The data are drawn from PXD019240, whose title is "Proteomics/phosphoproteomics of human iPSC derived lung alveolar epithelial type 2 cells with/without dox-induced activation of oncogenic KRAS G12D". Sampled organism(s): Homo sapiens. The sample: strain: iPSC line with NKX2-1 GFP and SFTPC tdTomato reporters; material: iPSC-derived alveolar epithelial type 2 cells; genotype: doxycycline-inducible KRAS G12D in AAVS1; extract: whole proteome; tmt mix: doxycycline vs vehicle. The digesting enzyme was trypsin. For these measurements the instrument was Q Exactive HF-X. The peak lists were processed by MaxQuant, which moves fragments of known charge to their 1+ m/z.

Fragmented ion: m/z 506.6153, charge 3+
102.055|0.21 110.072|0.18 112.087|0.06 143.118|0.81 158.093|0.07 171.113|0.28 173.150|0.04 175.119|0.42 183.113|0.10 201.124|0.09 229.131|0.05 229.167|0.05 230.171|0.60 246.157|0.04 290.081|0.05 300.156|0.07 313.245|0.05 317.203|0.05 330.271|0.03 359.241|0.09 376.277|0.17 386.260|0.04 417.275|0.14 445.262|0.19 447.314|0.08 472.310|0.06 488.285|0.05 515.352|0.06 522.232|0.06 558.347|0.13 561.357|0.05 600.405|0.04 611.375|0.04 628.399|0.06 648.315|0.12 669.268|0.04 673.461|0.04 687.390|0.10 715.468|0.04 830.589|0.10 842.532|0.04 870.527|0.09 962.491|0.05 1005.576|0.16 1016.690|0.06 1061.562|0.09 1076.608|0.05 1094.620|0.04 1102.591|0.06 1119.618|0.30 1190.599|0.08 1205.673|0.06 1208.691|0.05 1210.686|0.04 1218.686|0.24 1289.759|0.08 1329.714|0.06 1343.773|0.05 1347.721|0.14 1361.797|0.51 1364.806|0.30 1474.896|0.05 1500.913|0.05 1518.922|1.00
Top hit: GLEVNK[+229.1629]C[+57.0215]EIAR
Reliability: secure, 99%
Mods: a TMT 6/10/11-plex tag on K6 and carbamidomethylation on C7 | Chemical formula: C61[13C]4H113N18[15N]O20S | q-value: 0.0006 | Taxon: Homo sapiens | Observed mass: 1516.824 Da | Residues the ladder does not order: G1-L2
Peak assignments:
ion	m/z
immonium E	102.055
immonium R-NH3	112.087
a2	143.118
y1-NH3	158.093
b2	171.113
y1	175.119
y2-NH3	229.131
whole tag	230.171
y2	246.157
b3	300.156
y3	359.241
y4	488.285
y5	648.315
a6	842.532
b6	870.527
y6	1005.576
y7-NH3	1102.591
y7	1119.618
y8	1218.686
y9-H2O	1329.714
y9	1347.721